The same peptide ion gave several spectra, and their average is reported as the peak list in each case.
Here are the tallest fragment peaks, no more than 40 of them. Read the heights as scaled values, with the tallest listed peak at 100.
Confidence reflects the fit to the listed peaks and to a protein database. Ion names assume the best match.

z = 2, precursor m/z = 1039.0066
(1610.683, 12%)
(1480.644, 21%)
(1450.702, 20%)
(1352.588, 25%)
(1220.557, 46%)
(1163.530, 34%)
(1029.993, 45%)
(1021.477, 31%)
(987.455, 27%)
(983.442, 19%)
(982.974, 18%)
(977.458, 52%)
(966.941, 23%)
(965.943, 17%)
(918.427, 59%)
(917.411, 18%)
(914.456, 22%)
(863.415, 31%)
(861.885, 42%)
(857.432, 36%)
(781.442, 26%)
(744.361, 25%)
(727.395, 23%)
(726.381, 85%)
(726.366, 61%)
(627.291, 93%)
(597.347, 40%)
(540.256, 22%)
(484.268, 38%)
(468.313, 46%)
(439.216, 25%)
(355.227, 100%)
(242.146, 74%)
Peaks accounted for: y3 +YEK at 439.216, y4 +T at 540.256, y5 +S at 627.291, y6 +V at 726.366, y7 +H at 863.415, y8 +N at 977.458, y9 +W at 1163.530, y10 +G at 1220.557, y12 +EM at 1480.644, y14^2 +IE at 861.885, y15^2 +L at 918.427, b2 +IQ at 242.146, b3 +L at 355.227, b4 +I at 468.313, b5 +E at 597.347, b7 +EM at 857.432, b8 +G at 914.456, b12 at 1450.702, b16^2 at 965.943, prec-H2O^2 at 1029.993, internal QLIE at 484.268
Rank 1: IQLIEEMGWNHVSTYEK
P(correct): 0.99
Mods: none
Chemical formula: C93H141N23O29S
Calculated mass: 2075.9986 Da
Matched intensity: 74%
Backbone bonds with an ion: 13 of 16
Stretches of unproven order: I1-Q2, E6-M7, Y15-E16

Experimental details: The sample is from Zea mays. Dissociation method: CID.